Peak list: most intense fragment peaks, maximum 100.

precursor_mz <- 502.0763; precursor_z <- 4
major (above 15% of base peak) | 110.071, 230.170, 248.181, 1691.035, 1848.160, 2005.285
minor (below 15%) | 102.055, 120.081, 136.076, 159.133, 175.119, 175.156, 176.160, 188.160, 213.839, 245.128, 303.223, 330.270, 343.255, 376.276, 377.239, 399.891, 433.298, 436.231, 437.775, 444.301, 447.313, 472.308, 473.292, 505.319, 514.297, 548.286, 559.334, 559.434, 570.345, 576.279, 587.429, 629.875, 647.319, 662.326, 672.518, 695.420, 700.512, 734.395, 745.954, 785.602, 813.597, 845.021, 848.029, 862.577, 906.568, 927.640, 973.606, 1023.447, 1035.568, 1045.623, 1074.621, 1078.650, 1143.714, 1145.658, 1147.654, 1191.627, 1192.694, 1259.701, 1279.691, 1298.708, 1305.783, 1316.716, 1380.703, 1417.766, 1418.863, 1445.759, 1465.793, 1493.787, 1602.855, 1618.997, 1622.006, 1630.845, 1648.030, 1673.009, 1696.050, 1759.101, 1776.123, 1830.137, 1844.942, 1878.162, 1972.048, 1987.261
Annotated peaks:
- y(1), 376.276
- y(2), 505.319
- y(3), 862.577
- y(5), 1078.650
- y(6), 1192.694
- y(7), 1305.783
- y(8), 1418.863
- b(1), 587.429
- b(2), 700.512
- b(3), 813.597
- b(4), 927.640
- b(6), 1143.714
- a(1), 559.434
- a(2), 672.518
- a(3), 785.602
- precursor, 2005.285
- imm(E), 102.055
- tag ion, 230.170
Ranking:
  [TMT6plex]-K[TMT6plex]LINTDK[TMT6plex]EK[TMT6plex] | 0.90
Modifications: a TMT 6/10/11-plex tag on the N-terminus, a TMT 6/10/11-plex tag on K1, a TMT 6/10/11-plex tag on K7 and a TMT 6/10/11-plex tag on K9
Precursor mass error: +0.3 ppm
Intensity explained: 37%
Bond coverage: 7 of 8
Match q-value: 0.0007
Organism: Homo sapiens
Residues whose order the peaks leave open: T5-D6

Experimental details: The sample material stems from Homo sapiens. Conditions of this sample: material: esophageal biopsy; multiplexed: Barrett's esophagus, paired adjacent normal and non-Barrett's control biopsies. Cleavage enzyme: trypsin. Mass spectrometer used: Q Exactive HF-X. Note that fragments of known charge are reported as if singly charged.